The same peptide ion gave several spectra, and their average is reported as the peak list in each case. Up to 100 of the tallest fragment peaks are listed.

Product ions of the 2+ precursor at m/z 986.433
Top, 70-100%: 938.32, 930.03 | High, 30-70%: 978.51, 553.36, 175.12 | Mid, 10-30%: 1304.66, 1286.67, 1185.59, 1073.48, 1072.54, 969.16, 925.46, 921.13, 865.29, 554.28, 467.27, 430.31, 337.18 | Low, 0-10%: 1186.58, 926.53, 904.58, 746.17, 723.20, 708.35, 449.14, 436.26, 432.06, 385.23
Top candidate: QRSFS[+79.9663]TIFQEDSYQR - low, 55%; alternatively QRS[+79.9663]FSTIFQEDSYQR - very low, 35%; alternatively QRSFST[+79.9663]IFQEDSYQR - very low, 5%
Annotation (first sequence): 175.12 (y_1), 553.36 (y_4), 925.46 (y_7), 1072.54 (y_8), 1185.59 (y_9), 1286.67 (y_10), 1304.66 (b_10), 449.14 (y_3-NH3), 554.28 (y_4 isotope), 926.53 (y_7 isotope), 1073.48 (y_8 isotope), 1186.58 (y_9 isotope)

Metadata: Organism of origin: Zea mays. Fragmentation by HCD. The fragment scans are low resolution (about ±0.5 m/z).